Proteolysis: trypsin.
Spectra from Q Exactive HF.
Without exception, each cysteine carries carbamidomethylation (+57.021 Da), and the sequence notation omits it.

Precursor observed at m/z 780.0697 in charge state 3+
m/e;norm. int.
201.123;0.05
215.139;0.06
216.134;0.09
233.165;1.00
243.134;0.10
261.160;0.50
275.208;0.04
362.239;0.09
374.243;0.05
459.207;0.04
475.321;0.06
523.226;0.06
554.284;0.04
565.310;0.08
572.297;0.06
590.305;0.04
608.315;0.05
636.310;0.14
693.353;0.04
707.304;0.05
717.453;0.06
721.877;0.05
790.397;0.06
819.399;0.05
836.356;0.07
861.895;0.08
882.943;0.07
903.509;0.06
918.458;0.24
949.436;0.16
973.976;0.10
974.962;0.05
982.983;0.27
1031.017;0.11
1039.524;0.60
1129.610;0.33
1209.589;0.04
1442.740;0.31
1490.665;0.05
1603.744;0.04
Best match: no peptide assigned
Observed mass: 2337.187 Da